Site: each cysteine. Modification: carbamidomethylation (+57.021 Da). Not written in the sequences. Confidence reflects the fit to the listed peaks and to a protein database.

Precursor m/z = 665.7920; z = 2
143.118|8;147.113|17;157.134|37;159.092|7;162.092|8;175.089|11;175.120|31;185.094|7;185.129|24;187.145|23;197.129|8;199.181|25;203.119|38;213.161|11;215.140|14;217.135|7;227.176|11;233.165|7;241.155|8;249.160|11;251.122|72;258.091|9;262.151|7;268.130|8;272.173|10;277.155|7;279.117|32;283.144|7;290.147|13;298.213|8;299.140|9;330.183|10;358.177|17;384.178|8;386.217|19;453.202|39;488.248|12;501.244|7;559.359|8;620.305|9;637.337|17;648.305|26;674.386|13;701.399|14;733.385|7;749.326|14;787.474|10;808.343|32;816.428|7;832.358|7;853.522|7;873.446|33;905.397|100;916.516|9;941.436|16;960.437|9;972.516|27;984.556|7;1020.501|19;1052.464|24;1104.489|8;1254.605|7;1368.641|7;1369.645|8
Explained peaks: 175.120 = y1 +R | 272.173 = y2 +P | 386.217 = y3 +N | 501.244 = y4 +D | 808.343 = y6 +CF | 905.397 = y7 +P | 453.202 = y7^2 | 1052.464 = y8 +F | 279.117 = b2 +FM | 251.122 = a2
Ranked matches:
1. FMFPCFDNPR 0.99
Formula: C61H83N15O15S2
Monoisotopic mass: 1329.5634 Da
Explained intensity: 35%
Cleavages seen: 7 of 9
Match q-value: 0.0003
Further peaks fit a co-eluting peptide: AIIITINSFGTELSKDDR [z=3] - 185.129 = b2 | 290.147 = y2 | 298.213 = b3 | 620.305 = y5 | 733.385 = y6 | 1020.501 = y9 | 1254.605 = y11 | 1368.641 = y12

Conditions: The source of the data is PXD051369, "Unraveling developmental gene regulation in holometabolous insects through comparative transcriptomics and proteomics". Derived from Bombyx mori. Recorded for this sample: material: whole animal; time: pupa, day 3 post-pupation; stage: pupa. Protein cleavage by trypsin. MS/MS on Orbitrap Exploris 480, fragmentation by HCD.